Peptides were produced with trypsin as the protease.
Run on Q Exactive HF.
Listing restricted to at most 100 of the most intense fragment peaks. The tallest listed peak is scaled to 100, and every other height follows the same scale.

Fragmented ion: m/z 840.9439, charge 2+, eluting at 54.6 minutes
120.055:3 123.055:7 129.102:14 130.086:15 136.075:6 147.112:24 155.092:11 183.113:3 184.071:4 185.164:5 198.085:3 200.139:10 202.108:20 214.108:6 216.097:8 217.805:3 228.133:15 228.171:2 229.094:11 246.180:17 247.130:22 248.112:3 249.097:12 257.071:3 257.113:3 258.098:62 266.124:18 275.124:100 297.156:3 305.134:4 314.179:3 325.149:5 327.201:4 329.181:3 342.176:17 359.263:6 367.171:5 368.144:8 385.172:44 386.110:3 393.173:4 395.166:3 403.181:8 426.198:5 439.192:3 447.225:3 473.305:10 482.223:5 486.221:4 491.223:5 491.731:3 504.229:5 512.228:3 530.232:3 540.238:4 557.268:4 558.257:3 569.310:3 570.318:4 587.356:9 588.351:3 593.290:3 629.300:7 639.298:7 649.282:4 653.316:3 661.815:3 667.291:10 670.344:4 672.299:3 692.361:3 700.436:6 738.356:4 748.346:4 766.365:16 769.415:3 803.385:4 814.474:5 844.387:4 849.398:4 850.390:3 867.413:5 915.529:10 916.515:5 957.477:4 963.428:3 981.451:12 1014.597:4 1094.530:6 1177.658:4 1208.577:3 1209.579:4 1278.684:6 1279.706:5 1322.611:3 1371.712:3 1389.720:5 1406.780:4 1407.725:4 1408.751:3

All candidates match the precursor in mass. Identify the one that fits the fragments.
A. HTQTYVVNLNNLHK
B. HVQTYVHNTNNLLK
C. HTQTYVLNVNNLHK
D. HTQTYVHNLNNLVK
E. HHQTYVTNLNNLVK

Answer: E

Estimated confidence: 0.99
Fragment assignments: 129.102 y1-18, 130.086 y1-17, 136.075 imm Y, 147.112 y1, 198.085 internal TN-18, 200.139 internal NL-28, 216.097 internal TN, 228.133 internal NL, 228.171 y2-18, 229.094 internal NN, 246.180 y2, 247.130 a2, 257.113 b2-18, 266.124 internal HQ, 275.124 b2, 327.201 internal NLV, 329.181 internal TNL, 342.176 internal NLN, 359.263 y3, 367.171 internal HQT, 385.172 b3-18, 393.173 internal QTY, 403.181 b3, 473.305 y4, 482.223 b8-18^2, 486.221 b4-18, 491.223 b8^2, 504.229 b4, 530.232 internal HQTY, 570.318 y5-17, 587.356 y5, 639.298 a5, 649.282 b5-18, 661.815 b11^2, 667.291 b5, 700.436 y6, 748.346 b6-18, 766.365 b6, 814.474 y7, 849.398 b7-18, 850.390 b7-17, 867.413 b7, 915.529 y8, 963.428 b8-18, 981.451 b8, 1014.597 y9, 1094.530 b9, 1177.658 y10, 1208.577 b10, 1278.684 y11, 1322.611 b11, 1389.720 y12-17, 1406.780 y12